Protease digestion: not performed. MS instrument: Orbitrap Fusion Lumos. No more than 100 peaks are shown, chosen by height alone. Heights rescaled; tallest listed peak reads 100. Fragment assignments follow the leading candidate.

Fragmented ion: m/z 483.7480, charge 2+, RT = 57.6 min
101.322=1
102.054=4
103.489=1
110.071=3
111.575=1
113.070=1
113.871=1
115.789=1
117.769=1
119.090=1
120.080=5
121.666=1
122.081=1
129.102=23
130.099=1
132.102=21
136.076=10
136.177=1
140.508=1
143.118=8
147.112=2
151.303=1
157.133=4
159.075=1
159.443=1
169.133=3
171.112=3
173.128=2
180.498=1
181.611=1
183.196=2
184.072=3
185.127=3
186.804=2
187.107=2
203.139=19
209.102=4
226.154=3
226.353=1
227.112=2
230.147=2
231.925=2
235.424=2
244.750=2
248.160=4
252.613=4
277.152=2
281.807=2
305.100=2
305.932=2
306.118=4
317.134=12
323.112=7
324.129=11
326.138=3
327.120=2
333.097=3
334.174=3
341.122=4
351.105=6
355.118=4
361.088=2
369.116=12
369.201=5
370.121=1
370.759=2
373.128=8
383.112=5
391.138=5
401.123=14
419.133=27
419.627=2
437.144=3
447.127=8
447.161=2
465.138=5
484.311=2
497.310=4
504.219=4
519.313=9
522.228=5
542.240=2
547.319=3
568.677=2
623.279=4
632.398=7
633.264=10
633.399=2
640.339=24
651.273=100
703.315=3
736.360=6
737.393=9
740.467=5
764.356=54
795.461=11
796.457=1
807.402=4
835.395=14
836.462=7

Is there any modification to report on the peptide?
No.

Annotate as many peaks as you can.
| m/z | ion |
|---|---|
| 102.054 | imm. E |
| 110.071 | imm. H |
| 132.102 | y1 |
| 185.127 | y2-H2O |
| 203.139 | y2 |
| 209.102 | b2 |
| 252.613 | b5-H2O++ |
| 306.118 | b3-H2O |
| 317.134 | b6-H2O++ |
| 324.129 | b3 |
| 326.138 | b6++ |
| 504.219 | b5-H2O |
| 522.228 | b5 |
| 623.279 | a6 |
| 633.264 | b6-H2O |
| 651.273 | b6 |
| 736.360 | a7 |
| 764.356 | b7 |
| 807.402 | a8 |
| 835.395 | b8 |

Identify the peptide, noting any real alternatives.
{"HADPTELAL": 0.99}

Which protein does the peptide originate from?
Gamma-tubulin complex component 2 (TUBGCP2, Q9BSJ2), residues 602 to 610.

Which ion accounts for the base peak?
Ion b6 is the peak at m/z 651.273: the first 6 residues (HADPTE), charge 1+.

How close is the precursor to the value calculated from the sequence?
Against the calculated m/z of 483.7482, the error is -0.4 ppm.